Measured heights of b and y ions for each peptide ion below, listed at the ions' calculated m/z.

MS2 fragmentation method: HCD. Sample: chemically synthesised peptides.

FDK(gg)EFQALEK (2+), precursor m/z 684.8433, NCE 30
864.446: 999 = y7
735.404: 909 = y6
553.796: 699 = y8(2+)
460.277: 440 = y4
276.155: 400 = y2
505.241: 360 = b3
147.113: 350 = y1
611.309: 330 = y9(2+)
1106.584: 310 = y8
389.239: 270 = y3
588.335: 260 = y5
1221.611: 160 = y9
263.103: 150 = b2
634.283: 150 = b4
980.447: 140 = b7
781.352: 70 = b5
1093.531: 70 = b8
909.410: 50 = b6

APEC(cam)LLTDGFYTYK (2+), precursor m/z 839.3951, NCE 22
803.877: 999 = y13(2+)
994.452: 749 = y8
1107.536: 639 = y9
684.339: 410 = b6
571.254: 400 = b5
778.377: 360 = y6
893.404: 340 = y7
1220.620: 270 = y10
1380.650: 260 = y11
411.224: 230 = y3
900.413: 210 = b8
458.170: 200 = b4
1509.693: 200 = y12
298.140: 190 = b3
310.176: 190 = y2
574.287: 160 = y4
169.097: 150 = b2
147.113: 130 = y1
755.350: 110 = y12(2+)
785.386: 110 = b7
1104.503: 100 = b10
1267.566: 90 = b11
1368.614: 70 = b12
721.356: 60 = y5
690.829: 50 = y11(2+)
1531.677: 40 = b13
957.435: 30 = b9

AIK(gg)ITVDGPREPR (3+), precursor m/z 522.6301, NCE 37
272.172: 999 = y2
356.198: 989 = y6(2+)
570.312: 759 = y10(2+)
691.381: 589 = y11(2+)
513.770: 500 = y9(2+)
711.390: 200 = y6
175.119: 140 = y1
427.266: 130 = b3
185.128: 70 = b2
463.246: 50 = y8(2+)
401.214: 30 = y3
413.712: 30 = y7(2+)
557.315: 20 = y4
747.923: 20 = y12(2+)
826.417: 20 = y7
1026.533: 20 = y9
925.485: 10 = y8

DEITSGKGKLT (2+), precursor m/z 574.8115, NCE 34
245.077: 999 = b2
791.462: 230 = y8
690.414: 140 = y7
358.161: 120 = b3
452.777: 120 = y9(2+)
396.235: 100 = y8(2+)
233.150: 80 = y2
515.282: 70 = b10(2+)
603.382: 70 = y6
120.066: 60 = y1
418.266: 60 = y4
459.209: 60 = b4
904.546: 50 = y9
916.473: 40 = b9
345.711: 30 = y7(2+)
361.245: 30 = y3
546.361: 30 = y5
517.298: 10 = y10(2+)
788.378: 10 = b8

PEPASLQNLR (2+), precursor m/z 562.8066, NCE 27
449.759: 999 = y8(2+)
898.510: 769 = y8
227.103: 350 = b2
730.421: 130 = y6
801.458: 70 = y7
530.305: 50 = y4
643.389: 40 = y5
1027.553: 30 = y9
395.193: 20 = b4
402.246: 20 = y3
175.119: 10 = y1
514.280: 10 = y9(2+)

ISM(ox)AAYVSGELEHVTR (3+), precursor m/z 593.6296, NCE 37
1027.517: 999 = y9
512.294: 390 = y4
940.485: 370 = y8
1126.585: 330 = y10
641.337: 300 = y5
514.262: 270 = y9(2+)
754.421: 260 = y6
175.119: 230 = y1
563.796: 150 = y10(2+)
375.235: 130 = y3
276.167: 110 = y2
470.746: 110 = y8(2+)
1289.648: 110 = y11
201.123: 100 = b2
256.651: 100 = y4(2+)
883.463: 90 = y7
716.365: 70 = y13(2+)
348.159: 60 = b3
377.714: 60 = y6(2+)
653.296: 60 = b6
419.196: 50 = b4
645.328: 50 = y11(2+)
752.365: 50 = b7
1360.686: 50 = y12
680.846: 40 = y12(2+)
321.172: 30 = y5(2+)
442.235: 30 = y7(2+)
1431.723: 30 = y13

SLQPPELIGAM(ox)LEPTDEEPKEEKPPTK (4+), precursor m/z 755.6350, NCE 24
897.786: 999 = y24(3+)
812.907: 840 = y14(2+)
877.428: 232 = y15(2+)
329.182: 203 = b3
933.970: 203 = y16(2+)
201.123: 174 = b2
542.274: 87 = y14(3+)
765.414: 72 = b7
878.498: 72 = b8
892.442: 72 = b24(3+)
1007.488: 72 = y17(2+)
1071.517: 72 = y19(2+)
671.994: 58 = y17(3+)
752.375: 58 = y20(3+)
442.266: 43 = y4
714.681: 43 = y19(3+)
865.435: 43 = y23(3+)
527.301: 29 = y9(2+)
940.472: 29 = y25(3+)
1006.557: 29 = b10
1153.592: 29 = b11
652.330: 14 = b6
656.343: 14 = y11(2+)
695.673: 14 = y18(3+)
790.070: 14 = y21(3+)
1053.594: 14 = y9

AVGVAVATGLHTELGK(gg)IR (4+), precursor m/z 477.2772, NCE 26
705.397: 999 = y12(2+)
790.449: 460 = y14(2+)
669.878: 410 = y11(2+)
171.113: 350 = b2
754.931: 330 = y13(2+)
228.134: 270 = b3
619.354: 150 = y10(2+)
327.203: 110 = b4
398.240: 90 = b5
587.362: 90 = y4
534.301: 70 = y8(2+)
470.600: 60 = y12(3+)
930.537: 60 = y7
288.203: 40 = y2
446.921: 30 = y11(3+)
497.308: 30 = b6
503.623: 30 = y13(3+)
590.844: 30 = y9(2+)
175.119: 20 = y1

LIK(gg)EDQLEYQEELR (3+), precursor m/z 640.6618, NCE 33
837.410: 999 = y6
966.453: 629 = y7
674.347: 500 = y5
546.288: 460 = y4
841.441: 250 = b6
288.203: 220 = y2
1079.537: 160 = y8
175.119: 150 = y1
417.246: 150 = y3
227.175: 120 = b2
954.525: 80 = b7
1322.622: 70 = y10
469.313: 60 = b3
1083.568: 60 = b8
1451.665: 50 = y11
598.356: 40 = b4
713.383: 40 = b5
847.405: 30 = y12(2+)

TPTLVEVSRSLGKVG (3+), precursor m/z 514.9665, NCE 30
565.830: 999 = y11(2+)
672.896: 832 = y13(2+)
622.372: 713 = y12(2+)
199.108: 595 = b2
516.296: 428 = y10(2+)
175.108: 285 = y2
721.422: 190 = y14(2+)
451.775: 143 = y9(2+)
1031.584: 143 = y10
300.155: 119 = b3
413.239: 95 = b4
360.224: 71 = y4
512.308: 71 = b5
684.896: 71 = b13(2+)
803.473: 71 = y8
902.542: 71 = y9
1130.653: 71 = y11
303.203: 48 = y3
402.240: 48 = y8(2+)
560.340: 48 = y6

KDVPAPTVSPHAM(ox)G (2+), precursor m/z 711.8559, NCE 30
343.198: 999 = b3
1080.514: 709 = y11
912.424: 460 = y9
528.224: 400 = y5
456.716: 270 = y9(2+)
244.129: 240 = b2
511.287: 240 = b5
565.304: 230 = b11(2+)
615.255: 220 = y6
600.822: 190 = b12(2+)
674.340: 140 = b13(2+)
540.761: 130 = y11(2+)
590.295: 130 = y12(2+)
294.112: 120 = y3
983.461: 110 = y10
431.171: 100 = y4
895.488: 100 = b9
808.456: 80 = b8
223.075: 70 = y2
1129.600: 70 = b11
714.324: 50 = y7
440.250: 40 = b4
815.372: 40 = y8
1179.583: 40 = y12
1294.610: 40 = y13
448.248: 30 = b9(2+)
709.388: 30 = b7
492.234: 20 = y10(2+)
992.541: 20 = b10
1200.637: 20 = b12
608.340: 10 = b6

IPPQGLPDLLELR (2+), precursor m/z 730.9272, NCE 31
674.385: 999 = y12(2+)
1250.710: 290 = y11
625.859: 120 = y11(2+)
855.493: 120 = y7
211.144: 110 = b2
1025.599: 60 = y9
288.203: 40 = y2
643.414: 40 = y5
493.277: 30 = b5
175.119: 20 = y1
606.361: 20 = b6
1153.658: 20 = y10